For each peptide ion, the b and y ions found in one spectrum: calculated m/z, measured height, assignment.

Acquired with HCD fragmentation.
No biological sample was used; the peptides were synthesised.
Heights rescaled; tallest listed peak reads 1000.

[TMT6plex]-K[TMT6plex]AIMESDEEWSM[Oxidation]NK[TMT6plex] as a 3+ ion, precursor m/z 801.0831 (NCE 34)
294.218;55 (b1^2+)
329.736;182 (b2^2+)
362.697;18 (y4^2+)
376.276;255 (y1)
386.278;291 (b3^2+)
451.799;236 (b4^2+)
455.736;36 (y5^2+)
490.319;364 (y2)
516.320;364 (b5^2+)
559.836;109 (b6^2+)
587.428;91 (b1)
617.349;1000 (b7^2+)
637.354;91 (y3)
658.465;91 (b2)
681.871;618 (b8^2+)
724.386;255 (y4)
746.392;964 (b9^2+)
771.549;91 (b3)
839.432;146 (b10^2+)
882.948;91 (b11^2+)
902.590;55 (b4)
910.465;73 (y5)
1031.632;55 (b5)
1233.691;91 (b7)
1362.734;55 (b8)
1491.776;91 (b9)

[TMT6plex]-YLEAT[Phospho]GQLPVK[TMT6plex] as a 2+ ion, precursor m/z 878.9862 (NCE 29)
376.276;510 (y1)
393.234;260 (b1)
475.344;40 (y2)
506.318;200 (b2)
572.397;1000 (y3)
635.360;310 (b3)
685.481;250 (y4)
706.397;200 (b4)
813.540;50 (y5)
870.561;560 (y6)
887.411;20 (b5)
1072.491;110 (b7)
1122.612;40 (y8)
1185.575;210 (b8)
1381.697;80 (b10)

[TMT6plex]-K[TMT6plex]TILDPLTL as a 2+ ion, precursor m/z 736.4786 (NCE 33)
233.150;50 (y2)
443.286;50 (y4)
457.826;50 (b4^2+)
515.339;1000 (b5^2+)
563.865;130 (b6^2+)
620.407;240 (b7^2+)
670.931;110 (b8^2+)
801.560;10 (b3)
914.644;20 (b4)
1029.671;80 (b5)
1239.808;10 (b7)

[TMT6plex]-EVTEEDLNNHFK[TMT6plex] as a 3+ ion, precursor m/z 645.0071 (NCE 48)
330.705;70 (y3^2+)
359.213;1000 (b1)
376.276;940 (y1)
458.281;560 (b2)
523.344;910 (y2)
559.329;400 (b3)
688.371;400 (b4)
817.414;150 (b5)
932.441;460 (b6)
1045.525;20 (b7)

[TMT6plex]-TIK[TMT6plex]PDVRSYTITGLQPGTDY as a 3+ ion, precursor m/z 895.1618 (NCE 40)
182.081;330 (y1)
297.108;560 (y2)
331.218;390 (b1)
398.156;100 (y3)
401.284;90 (b3^2+)
444.302;230 (b2)
455.177;60 (y4)
507.323;680 (b5^2+)
552.230;1000 (y5)
556.858;50 (b6^2+)
634.908;120 (b7^2+)
678.424;30 (b8^2+)
759.956;50 (b9^2+)
801.560;350 (b3)
810.480;220 (b10^2+)
867.022;130 (b11^2+)
917.546;130 (b12^2+)
946.056;820 (b13^2+)
1002.598;250 (b14^2+)
1013.640;740 (b5)
1066.628;130 (b15^2+)

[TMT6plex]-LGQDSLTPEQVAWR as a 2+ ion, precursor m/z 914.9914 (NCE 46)
175.119;800 (y1)
343.254;510 (b1)
361.198;160 (y2)
400.276;280 (b2)
432.235;140 (y3)
443.233;10 (y7^2+)
528.334;200 (b3)
531.304;80 (y4)
643.361;1000 (b4)
659.362;190 (y5)
730.393;600 (b5)
788.405;20 (y6)
843.477;280 (b6)
885.458;160 (y7)
944.525;160 (b7)
986.505;20 (y8)
1099.589;20 (y9)
1170.620;30 (b9)
1186.621;100 (y10)
1298.679;10 (b10)
1486.729;10 (y13)

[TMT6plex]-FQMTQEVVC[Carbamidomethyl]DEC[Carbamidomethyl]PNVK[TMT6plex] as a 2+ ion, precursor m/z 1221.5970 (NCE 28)
376.276;1000 (y1)
377.239;200 (b1)
475.344;220 (y2)
505.297;300 (b2)
636.338;360 (b3)
686.440;950 (y4)
737.385;260 (b4)
846.471;420 (y5)
865.444;290 (b5)
975.513;690 (y6)
994.487;520 (b6)
1090.540;140 (y7)
1093.555;590 (b7)
1192.623;750 (b8)
1250.571;680 (y8)
1349.639;520 (y9)
1352.654;180 (b9)
1448.708;160 (y10)
1467.681;490 (b10)
1577.750;110 (y11)
1596.724;150 (b11)
1756.754;160 (b12)